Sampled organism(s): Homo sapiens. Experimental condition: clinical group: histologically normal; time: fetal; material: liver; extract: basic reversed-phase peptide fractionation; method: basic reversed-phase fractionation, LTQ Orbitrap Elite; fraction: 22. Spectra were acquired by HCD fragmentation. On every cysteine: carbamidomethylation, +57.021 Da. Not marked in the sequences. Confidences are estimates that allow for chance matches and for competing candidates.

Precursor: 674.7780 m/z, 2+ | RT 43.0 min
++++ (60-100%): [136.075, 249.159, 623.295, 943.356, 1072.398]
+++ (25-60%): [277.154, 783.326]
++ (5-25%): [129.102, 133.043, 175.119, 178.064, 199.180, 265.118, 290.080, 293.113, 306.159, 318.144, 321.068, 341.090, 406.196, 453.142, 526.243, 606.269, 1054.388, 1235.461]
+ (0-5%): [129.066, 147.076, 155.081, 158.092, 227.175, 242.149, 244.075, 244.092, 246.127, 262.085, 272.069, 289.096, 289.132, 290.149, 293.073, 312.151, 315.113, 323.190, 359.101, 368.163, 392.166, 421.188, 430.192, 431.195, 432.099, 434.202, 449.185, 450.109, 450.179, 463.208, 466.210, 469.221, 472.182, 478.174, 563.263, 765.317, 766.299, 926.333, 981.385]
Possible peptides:
* LYECCPGYMR (99%)
Mods: only the fixed ones | Molecular formula: C57H85N15O17S3 | Calculated mass: 1347.5410 Da | Precursor mass error: +0.3 ppm | Bond coverage: 9 of 9 | Protein: Periostin (POSTN, Q15063) | Order taken from the database: none
Peak assignments: 623.30: y5, 249.16: a2, 136.08: immonium Y, 1072.40: y8, 943.36: y7, 783.33: y6, 277.15: b2, 1235.46: y9, 175.12: y1, 606.27: y5-NH3, 293.11: int YE, 1054.39: y8-H2O, 265.12: int YE-CO, 133.04: immonium C(cam), 306.16: y2, 526.24: y4, 406.20: b3, 318.14: int PGY, 290.08: int EC, 321.07: int CC, 453.14: int YEC, 272.07: int EC-H2O, 312.15: y5 2+, 766.30: y6-NH3, 469.22: y3, 432.10: int ECC-H2O, 926.33: y7-NH3, 289.13: y2-NH3, 450.11: int ECC, 392.17: y6 2+, 449.19: int PGYM, 262.09: int EC-CO, 315.11: int CPG, 293.07: int CC-CO, 472.18: y7 2+, 155.08: int PG, 158.09: y1-NH3, 478.17: int CPGY